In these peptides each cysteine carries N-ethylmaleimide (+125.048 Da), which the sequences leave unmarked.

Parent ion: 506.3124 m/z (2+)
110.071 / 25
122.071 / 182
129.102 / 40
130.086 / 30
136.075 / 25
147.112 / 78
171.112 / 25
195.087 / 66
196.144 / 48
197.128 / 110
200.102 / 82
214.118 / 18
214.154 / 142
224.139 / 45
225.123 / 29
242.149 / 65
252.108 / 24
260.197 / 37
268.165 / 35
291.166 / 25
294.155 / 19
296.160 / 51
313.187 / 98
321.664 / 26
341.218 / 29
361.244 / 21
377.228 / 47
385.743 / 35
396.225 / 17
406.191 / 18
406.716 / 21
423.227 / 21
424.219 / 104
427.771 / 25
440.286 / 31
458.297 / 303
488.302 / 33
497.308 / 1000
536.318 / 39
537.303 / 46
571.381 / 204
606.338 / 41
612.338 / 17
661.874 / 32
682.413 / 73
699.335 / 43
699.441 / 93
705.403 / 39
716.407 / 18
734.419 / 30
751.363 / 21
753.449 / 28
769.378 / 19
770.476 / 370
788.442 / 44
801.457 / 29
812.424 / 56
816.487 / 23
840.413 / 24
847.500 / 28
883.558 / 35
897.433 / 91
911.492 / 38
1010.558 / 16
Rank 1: QLAQLPTLK 99%
Modified residues: none; Formula: C46H82N12O13; Calculated monoisotopic mass: 1010.6124 Da; Mass error: -2.2 ppm; Cleavages seen: 8 of 8; From protein: Midasin (FGENESH: predicted gene_6.433, A0A0K3CGH4); Species: Rhodotorula toruloides; Measured neutral mass: 1010.610 Da
Peak annotations:
110.071 / 25 (unassigned)
122.071 / 182 (unassigned)
129.102 / 40 (y1-H2O)
130.086 / 30 (y1-NH3)
136.075 / 25 (unassigned)
147.112 / 78 (y1)
171.112 / 25 (unassigned)
195.087 / 66 (unassigned)
196.144 / 48 (unassigned)
197.128 / 110 (unassigned)
200.102 / 82 (int AQ)
214.118 / 18 (unassigned)
214.154 / 142 (a2)
224.139 / 45 (b2-H2O)
225.123 / 29 (b2-NH3)
242.149 / 65 (b2)
252.108 / 24 (unassigned)
260.197 / 37 (y2)
268.165 / 35 (unassigned)
291.166 / 25 (unassigned)
294.155 / 19 (unassigned)
296.160 / 51 (b3-NH3)
313.187 / 98 (b3)
321.664 / 26 (unassigned)
341.218 / 29 (y6-H2O++)
361.244 / 21 (y3)
377.228 / 47 (y7-NH3++)
385.743 / 35 (y7++)
396.225 / 17 (unassigned)
406.191 / 18 (unassigned)
406.716 / 21 (unassigned)
423.227 / 21 (unassigned)
424.219 / 104 (b4-NH3)
427.771 / 25 (unassigned)
440.286 / 31 (y4-H2O)
458.297 / 303 (y4)
488.302 / 33 (unassigned)
497.308 / 1000 (prec-H2O++)
536.318 / 39 (b5-H2O)
537.303 / 46 (b5-NH3)
571.381 / 204 (y5)
606.338 / 41 (unassigned)
612.338 / 17 (unassigned)
661.874 / 32 (unassigned)
682.413 / 73 (y6-NH3)
699.335 / 43 (unassigned)
699.441 / 93 (y6)
705.403 / 39 (unassigned)
716.407 / 18 (unassigned)
734.419 / 30 (b7-H2O)
751.363 / 21 (unassigned)
753.449 / 28 (y7-NH3)
769.378 / 19 (unassigned)
770.476 / 370 (y7)
788.442 / 44 (unassigned)
801.457 / 29 (unassigned)
812.424 / 56 (unassigned)
816.487 / 23 (unassigned)
840.413 / 24 (unassigned)
847.500 / 28 (b8-H2O)
883.558 / 35 (y8)
897.433 / 91 (unassigned)
911.492 / 38 (unassigned)
1010.558 / 16 (unassigned)
Likely also present: GHVNVVVIGHVDSGK/3 at m/z 506.28, with 195.087 is b2 | 291.166 is y3 | 294.155 is b3 | 406.191 is y4 | 606.338 is b6 | 705.403 is b7 | 812.424 is y8 | 911.492 is y9 | 1010.558 is y10

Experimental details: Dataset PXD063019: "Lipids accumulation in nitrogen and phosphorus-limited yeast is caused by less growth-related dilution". Species in the dataset: Yarrowia lipolytica and Rhodotorula toruloides. Cleavage enzyme: trypsin. Note that fragmentation was by HCD.